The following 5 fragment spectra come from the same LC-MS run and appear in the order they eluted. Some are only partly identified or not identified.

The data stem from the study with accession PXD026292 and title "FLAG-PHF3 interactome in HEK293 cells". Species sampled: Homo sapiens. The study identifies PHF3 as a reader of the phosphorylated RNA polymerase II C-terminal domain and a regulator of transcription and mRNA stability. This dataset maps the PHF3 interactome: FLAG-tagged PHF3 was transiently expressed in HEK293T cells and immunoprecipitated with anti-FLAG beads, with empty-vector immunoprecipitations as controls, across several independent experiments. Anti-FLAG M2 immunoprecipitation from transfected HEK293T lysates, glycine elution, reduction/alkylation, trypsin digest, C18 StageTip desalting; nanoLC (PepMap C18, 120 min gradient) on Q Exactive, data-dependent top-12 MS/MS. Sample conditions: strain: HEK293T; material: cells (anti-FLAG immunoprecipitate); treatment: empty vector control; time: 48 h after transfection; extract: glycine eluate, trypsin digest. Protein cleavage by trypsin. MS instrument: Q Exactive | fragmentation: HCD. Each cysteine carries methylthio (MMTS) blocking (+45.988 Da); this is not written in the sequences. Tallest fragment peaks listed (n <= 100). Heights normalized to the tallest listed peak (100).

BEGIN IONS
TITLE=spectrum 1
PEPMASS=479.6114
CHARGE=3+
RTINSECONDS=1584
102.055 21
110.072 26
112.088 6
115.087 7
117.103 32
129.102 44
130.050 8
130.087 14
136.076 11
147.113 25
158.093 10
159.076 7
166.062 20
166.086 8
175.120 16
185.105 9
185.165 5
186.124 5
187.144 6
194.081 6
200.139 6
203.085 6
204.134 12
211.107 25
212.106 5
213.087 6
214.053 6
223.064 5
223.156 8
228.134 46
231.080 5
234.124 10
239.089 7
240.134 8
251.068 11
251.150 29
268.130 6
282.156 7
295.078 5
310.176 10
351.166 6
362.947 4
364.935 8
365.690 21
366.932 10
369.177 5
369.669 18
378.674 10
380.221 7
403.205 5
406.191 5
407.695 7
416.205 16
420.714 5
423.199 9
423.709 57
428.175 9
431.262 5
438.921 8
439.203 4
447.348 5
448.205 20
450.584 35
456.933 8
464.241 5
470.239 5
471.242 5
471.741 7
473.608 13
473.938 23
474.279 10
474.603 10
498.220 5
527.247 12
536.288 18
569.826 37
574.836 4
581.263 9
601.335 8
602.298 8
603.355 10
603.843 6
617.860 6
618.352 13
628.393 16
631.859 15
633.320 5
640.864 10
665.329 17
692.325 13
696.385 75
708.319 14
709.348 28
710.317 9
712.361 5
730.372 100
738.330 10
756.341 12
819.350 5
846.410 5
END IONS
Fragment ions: nothing assigned
First choice: not identified
Measured neutral mass: 1435.812 Da

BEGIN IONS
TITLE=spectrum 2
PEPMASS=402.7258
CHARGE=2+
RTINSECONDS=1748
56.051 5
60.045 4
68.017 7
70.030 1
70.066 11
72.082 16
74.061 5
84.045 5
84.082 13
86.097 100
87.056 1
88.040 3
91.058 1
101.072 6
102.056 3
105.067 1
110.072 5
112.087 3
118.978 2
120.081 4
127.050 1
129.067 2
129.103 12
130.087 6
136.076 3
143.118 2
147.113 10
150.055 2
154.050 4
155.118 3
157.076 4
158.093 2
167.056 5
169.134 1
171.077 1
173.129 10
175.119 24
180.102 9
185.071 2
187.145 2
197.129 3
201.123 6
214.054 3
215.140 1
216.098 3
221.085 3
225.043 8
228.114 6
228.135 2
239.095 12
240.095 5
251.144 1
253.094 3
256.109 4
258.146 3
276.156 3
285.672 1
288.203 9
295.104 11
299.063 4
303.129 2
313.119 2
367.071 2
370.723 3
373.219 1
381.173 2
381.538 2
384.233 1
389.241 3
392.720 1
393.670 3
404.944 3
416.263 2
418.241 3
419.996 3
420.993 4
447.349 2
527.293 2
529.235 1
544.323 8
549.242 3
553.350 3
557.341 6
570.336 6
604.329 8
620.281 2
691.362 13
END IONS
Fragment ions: immonium S = 60.05, immonium E-18 = 84.05, immonium K-17 = 84.08, immonium L/I = 86.10, immonium Q = 101.07, immonium E = 102.06, y(1)-18 = 129.10, y(1)-17 = 130.09, y(1) = 147.11, a(2) = 173.13, b(2) = 201.12, y(2)-18 = 258.15, y(2) = 276.16, int SSQ = 303.13, y(3) = 389.24, y(5) = 604.33, y(6) = 691.36
First choice: LSSQIEK
Match confidence: moderate, 75%
Other contenders: none of these (very low, 25%)
Measured neutral mass: 803.437 Da

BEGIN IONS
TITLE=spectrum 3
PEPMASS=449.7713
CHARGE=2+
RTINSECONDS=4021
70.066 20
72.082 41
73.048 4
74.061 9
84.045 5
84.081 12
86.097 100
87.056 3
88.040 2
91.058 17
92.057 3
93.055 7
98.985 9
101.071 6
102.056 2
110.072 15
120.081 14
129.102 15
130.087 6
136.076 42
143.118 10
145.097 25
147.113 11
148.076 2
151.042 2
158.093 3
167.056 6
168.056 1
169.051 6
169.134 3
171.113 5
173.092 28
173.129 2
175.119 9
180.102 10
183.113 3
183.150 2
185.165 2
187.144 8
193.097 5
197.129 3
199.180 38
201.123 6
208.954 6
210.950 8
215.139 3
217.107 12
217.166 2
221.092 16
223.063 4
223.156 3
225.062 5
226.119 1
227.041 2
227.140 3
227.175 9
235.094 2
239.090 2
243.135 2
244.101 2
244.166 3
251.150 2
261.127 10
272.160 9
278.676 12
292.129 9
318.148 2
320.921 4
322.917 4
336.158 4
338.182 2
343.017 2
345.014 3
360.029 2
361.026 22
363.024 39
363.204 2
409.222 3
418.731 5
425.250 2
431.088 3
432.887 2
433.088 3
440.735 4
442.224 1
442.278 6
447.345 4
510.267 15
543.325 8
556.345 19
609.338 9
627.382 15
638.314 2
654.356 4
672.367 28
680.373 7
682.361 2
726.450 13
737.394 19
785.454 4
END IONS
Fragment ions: immonium P = 70.07, immonium T = 74.06, immonium E-18 = 84.05, immonium L/I = 86.10, immonium E = 102.06, y(1)-17 = 158.09, y(1) = 175.12, a(2) = 199.18, b(2) = 227.18, y(4)-17 = 425.25, y(4) = 442.28, y(5) = 543.33, y(6)-18 = 654.36, y(6) = 672.37, y(7) = 785.45
First choice: IIETPGIR
Match confidence: moderate, 80%
Other contenders: none of these (very low, 20%)
Measured neutral mass: 897.528 Da

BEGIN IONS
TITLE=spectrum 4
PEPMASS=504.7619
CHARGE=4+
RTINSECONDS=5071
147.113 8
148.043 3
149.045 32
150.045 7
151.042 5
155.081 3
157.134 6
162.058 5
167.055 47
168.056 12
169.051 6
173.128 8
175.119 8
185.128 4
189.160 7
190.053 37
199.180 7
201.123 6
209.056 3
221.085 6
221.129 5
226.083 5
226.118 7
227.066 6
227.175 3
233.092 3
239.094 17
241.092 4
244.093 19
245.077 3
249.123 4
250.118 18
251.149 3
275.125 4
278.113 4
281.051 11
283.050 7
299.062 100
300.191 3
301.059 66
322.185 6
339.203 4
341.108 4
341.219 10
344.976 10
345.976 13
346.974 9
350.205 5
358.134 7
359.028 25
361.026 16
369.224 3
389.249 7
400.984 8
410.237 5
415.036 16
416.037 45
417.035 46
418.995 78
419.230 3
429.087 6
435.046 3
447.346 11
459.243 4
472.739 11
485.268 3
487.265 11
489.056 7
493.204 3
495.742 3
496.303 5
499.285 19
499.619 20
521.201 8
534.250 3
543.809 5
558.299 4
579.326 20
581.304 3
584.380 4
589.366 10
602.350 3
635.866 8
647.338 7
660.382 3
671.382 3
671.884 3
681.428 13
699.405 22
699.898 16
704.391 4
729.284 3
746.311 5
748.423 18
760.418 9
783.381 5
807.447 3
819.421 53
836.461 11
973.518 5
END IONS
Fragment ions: nothing assigned
First choice: no confident match
Measured neutral mass: 2015.018 Da

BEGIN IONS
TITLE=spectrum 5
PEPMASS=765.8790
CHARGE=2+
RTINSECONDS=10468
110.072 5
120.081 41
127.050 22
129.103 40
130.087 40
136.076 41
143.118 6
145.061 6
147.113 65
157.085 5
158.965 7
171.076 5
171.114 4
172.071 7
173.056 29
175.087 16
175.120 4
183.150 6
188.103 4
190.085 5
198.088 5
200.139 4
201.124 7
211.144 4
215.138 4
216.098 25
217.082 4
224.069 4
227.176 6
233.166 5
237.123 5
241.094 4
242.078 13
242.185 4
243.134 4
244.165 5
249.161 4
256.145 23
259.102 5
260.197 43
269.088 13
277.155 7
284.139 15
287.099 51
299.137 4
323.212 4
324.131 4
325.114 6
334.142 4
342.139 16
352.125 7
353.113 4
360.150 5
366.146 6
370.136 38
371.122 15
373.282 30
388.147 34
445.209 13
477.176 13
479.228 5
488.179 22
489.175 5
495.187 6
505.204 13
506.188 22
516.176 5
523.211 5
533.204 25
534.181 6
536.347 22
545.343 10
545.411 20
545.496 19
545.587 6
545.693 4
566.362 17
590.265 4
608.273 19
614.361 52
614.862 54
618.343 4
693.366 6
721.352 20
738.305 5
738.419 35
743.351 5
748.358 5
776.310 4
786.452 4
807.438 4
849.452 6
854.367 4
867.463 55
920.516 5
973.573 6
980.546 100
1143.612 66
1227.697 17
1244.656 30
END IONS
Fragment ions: nothing assigned
First choice: not identified
Measured neutral mass: 1529.743 Da